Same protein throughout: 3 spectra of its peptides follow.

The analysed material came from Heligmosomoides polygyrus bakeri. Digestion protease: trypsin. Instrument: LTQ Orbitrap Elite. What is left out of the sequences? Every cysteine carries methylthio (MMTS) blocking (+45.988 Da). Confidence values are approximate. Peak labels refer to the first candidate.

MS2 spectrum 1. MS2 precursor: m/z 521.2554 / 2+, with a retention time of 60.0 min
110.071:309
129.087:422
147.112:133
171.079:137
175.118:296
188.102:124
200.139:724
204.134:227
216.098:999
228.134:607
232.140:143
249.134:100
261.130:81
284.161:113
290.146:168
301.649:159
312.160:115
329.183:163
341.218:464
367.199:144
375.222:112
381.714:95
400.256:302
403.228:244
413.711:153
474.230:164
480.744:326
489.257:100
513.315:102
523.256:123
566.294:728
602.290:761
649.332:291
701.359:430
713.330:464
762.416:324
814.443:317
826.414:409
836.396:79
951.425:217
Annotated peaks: [(175.12, "y1"), (188.10, "a2"), (216.10, "b2"), (290.15, "y2"), (329.18, "b3"), (381.71, "y6-64^2"), (403.23, "y3"), (413.71, "y6^2"), (489.26, "parent-64^2"), (566.29, "y4"), (649.33, "y5-64"), (713.33, "y5"), (762.42, "y6-64"), (826.41, "y6")]
Candidates, best first: {"TNLM[Oxidation]YLDR": "almost certain, 99%"}

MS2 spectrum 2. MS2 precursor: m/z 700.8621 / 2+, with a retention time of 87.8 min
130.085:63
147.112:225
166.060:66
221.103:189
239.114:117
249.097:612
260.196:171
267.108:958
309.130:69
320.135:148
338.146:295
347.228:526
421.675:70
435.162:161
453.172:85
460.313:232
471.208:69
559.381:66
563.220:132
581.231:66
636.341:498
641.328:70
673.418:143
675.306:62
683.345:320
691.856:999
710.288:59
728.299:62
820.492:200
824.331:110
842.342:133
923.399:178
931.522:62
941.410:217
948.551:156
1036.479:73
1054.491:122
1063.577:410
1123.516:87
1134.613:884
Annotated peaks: [(130.09, "y1-17"), (147.11, "y1"), (239.11, "a2"), (249.10, "b2-18"), (260.20, "y2"), (267.11, "b2"), (320.14, "b3-18"), (338.15, "b3"), (347.23, "y3"), (421.68, "b7^2"), (435.16, "b4-18"), (453.17, "b4"), (460.31, "y4"), (471.21, "b8^2"), (559.38, "y5"), (563.22, "b5-18"), (581.23, "b5"), (636.34, "y11^2"), (673.42, "y6"), (691.86, "parent-18^2"), (710.29, "b6-18"), (728.30, "b6"), (820.49, "y7"), (824.33, "b7-18"), (842.34, "b7"), (923.40, "b8-18"), (931.52, "y8-17"), (941.41, "b8"), (948.55, "y8"), (1036.48, "b9-18"), (1054.49, "b9"), (1063.58, "y9"), (1123.52, "b10-18"), (1134.61, "y10")]
Candidates, best first: {"EHADQFNVISLK": "almost certain, 99%"}

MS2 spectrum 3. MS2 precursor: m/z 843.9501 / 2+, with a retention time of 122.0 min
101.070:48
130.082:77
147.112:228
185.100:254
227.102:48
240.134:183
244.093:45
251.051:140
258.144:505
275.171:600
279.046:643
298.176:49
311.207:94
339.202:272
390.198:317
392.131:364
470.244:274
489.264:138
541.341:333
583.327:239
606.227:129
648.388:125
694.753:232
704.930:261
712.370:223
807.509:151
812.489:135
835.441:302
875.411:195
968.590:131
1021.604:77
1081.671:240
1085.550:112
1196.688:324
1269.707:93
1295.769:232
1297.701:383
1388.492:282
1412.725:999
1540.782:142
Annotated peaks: [(101.07, "Imm-Q"), (147.11, "y1"), (244.09, "int(DQ)"), (251.05, "a2"), (258.14, "y2-17"), (275.17, "y2"), (279.05, "b2"), (390.20, "y3"), (392.13, "b3"), (489.26, "y4"), (541.34, "y9^2"), (606.23, "b5"), (648.39, "y11^2"), (704.93, "y12^2"), (812.49, "y7"), (835.44, "parent-17^2"), (875.41, "b7"), (968.59, "y8"), (1081.67, "y9"), (1085.55, "b9"), (1269.71, "a11"), (1295.77, "y11"), (1297.70, "b11"), (1412.73, "b12"), (1540.78, "b13")]
Candidates, best first: {"CEIVDIRPLLVDQK": "almost certain, 99%"}

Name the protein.
SGNH domain-containing protein (HPBE_LOCUS4398, A0A3P7WJ20).

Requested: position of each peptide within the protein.
EHADQFNVISLK (129-140), CEIVDIRPLLVDQK (266-279), TNLMYLDR (289-296).

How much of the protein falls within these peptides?
In residues: 34 of 324, or 10%.